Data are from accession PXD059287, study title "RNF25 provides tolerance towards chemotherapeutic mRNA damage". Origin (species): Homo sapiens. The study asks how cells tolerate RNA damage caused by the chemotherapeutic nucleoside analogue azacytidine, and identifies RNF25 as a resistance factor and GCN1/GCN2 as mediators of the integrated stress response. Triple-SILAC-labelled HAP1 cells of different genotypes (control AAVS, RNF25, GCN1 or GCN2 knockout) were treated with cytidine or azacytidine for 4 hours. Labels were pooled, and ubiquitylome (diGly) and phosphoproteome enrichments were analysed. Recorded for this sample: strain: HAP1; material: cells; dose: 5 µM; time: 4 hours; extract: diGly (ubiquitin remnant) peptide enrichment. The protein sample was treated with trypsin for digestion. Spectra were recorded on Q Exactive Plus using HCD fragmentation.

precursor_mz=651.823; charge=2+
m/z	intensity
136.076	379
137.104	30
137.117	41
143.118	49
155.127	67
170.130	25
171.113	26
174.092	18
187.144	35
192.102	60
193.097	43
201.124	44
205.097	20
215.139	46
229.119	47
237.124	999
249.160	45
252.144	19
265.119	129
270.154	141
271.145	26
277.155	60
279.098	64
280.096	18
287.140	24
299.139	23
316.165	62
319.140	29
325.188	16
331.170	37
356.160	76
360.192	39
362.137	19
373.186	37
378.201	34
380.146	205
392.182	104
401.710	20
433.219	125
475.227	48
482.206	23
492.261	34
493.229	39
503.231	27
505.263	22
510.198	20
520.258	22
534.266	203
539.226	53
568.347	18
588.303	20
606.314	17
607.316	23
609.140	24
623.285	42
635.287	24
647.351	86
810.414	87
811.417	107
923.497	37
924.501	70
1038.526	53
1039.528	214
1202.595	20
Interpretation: TYDLYITYDK(+8.01) (0.99)
PTMs: a heavy SILAC label on K10 | Molecular formula: C55[13C]6H87N9[15N]2O20 | Matched intensity: 69% | Bonds covered: 8 of 9 | From protein: Ubiquitin-like-conjugating enzyme ATG3 (ATG3, Q9NT62) | Species: Homo sapiens | Precursor neutral mass: 1301.631 Da | Order not shown by the fragments: T1-Y2
Fragment ions: 136.076: Y immonium | 137.117: y1-H2O | 155.127: y1 | 187.144: IT-CO internal | 201.124: DL-CO internal | 215.139: IT internal | 229.119: DL internal | 237.124: a2 | 249.160: LY-CO internal | 252.144: y2-H2O | 265.119: b2 | 270.154: y2 | 277.155: LY internal | 279.098: YD internal | 360.192: YIT-H2O internal | 362.137: b3-H2O | 378.201: YIT internal | 380.146: b3 | 392.182: YDL internal | 433.219: y3 | 493.229: b4 | 505.263: DLYI internal | 534.266: y4 | 647.351: y5 | 810.414: y6 | 923.497: y7 | 1038.526: y8